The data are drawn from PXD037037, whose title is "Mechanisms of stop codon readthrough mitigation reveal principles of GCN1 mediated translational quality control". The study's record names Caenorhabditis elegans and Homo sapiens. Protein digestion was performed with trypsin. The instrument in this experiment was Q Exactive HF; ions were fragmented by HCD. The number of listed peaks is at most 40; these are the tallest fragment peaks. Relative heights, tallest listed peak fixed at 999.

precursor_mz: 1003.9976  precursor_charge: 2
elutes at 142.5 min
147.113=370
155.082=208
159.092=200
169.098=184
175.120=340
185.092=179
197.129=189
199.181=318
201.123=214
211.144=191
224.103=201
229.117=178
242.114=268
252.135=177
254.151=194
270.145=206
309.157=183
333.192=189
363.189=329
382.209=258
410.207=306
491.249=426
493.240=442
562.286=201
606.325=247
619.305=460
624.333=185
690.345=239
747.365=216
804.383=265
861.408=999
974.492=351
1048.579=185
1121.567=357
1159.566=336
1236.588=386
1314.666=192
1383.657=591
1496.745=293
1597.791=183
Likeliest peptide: PSGPATLFDFIGGGAGAGASEK [99%]
Chemical formula: C89H135N23O30; Monoisotopic mass: 2005.9745 Da; Mass error: +3.1 ppm; Matched intensity: 75%; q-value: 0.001; Species: Caenorhabditis elegans; Measured neutral mass: 2005.981 Da
Peak labels:
| m/z | ion |
|---|---|
| 147.113 | y1 |
| 363.189 | y3 |
| 491.249 | y5 |
| 562.286 | y6 |
| 619.305 | y7 |
| 690.345 | y8 |
| 747.365 | y9 |
| 804.383 | y10 |
| 861.408 | y11 |
| 974.492 | y12 |
| 1121.567 | y13 |
| 1236.588 | y14 |
| 1383.657 | y15 |
| 1496.745 | y16 |
| 1597.791 | y17 |
| 185.092 | b2 |
| 242.114 | b3 |
| 410.207 | b5 |
| 624.333 | b7 |
| 224.103 | b3-H2O |
| 493.240 | b6-H2O |
| 606.325 | b7-H2O |
| 382.209 | a5 |
| 155.082 | int(GP) |
| 169.098 | int(PA) |
| 252.135 | int(PAT-H2O) |
| 270.145 | int(PAT) |